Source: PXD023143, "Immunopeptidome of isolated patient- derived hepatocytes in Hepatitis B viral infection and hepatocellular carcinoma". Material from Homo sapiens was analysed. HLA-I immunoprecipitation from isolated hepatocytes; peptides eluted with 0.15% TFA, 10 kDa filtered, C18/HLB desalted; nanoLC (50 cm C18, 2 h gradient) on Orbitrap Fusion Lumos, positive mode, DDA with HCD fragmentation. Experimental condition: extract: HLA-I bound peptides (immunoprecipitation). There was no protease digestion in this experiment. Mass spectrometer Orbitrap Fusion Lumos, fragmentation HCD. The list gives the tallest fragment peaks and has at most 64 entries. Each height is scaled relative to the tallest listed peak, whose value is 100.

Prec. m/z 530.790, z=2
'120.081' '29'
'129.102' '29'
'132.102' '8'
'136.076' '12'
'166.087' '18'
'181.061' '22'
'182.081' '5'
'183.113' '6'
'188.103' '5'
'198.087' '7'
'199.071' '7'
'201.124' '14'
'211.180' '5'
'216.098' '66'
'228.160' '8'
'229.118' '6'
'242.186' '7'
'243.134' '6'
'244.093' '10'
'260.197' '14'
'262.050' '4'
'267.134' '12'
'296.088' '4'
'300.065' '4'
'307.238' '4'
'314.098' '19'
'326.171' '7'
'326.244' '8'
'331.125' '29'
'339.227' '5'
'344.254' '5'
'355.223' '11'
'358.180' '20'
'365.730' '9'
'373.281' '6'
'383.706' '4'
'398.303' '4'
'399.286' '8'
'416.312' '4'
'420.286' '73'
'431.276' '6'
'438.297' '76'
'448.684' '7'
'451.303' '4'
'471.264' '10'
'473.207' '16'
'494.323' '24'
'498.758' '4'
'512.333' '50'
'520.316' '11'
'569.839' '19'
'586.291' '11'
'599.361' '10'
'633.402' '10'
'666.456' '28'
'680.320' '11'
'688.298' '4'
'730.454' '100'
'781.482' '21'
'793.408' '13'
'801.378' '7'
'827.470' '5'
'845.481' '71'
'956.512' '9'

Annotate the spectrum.
132.10  y1
188.10  a2
198.09  b2-H2O
199.07  b2-NH3
216.10  b2
242.19  y2-H2O
260.20  y2
314.10  b3-NH3
326.17  internal DPL
331.13  b3
358.18  internal PLM[Oxidation]
365.73  y6++
373.28  y3
471.26  internal PLM[Oxidation]I
473.21  internal DPLM[Oxidation]
520.32  y4
599.36  internal PLM[Oxidation]IK
633.40  y5
666.46  y6-CH4SO
688.30  b6
730.45  y6
781.48  y7-CH4SO
801.38  b7
827.47  y7-H2O
845.48  y7
956.51  y8-NH3

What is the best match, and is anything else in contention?
SQDPLM[Oxidation]IKI - almost certain, 99%

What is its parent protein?
Vitamin K-dependent protein Z (PROZ, P22891), residues 236 to 244.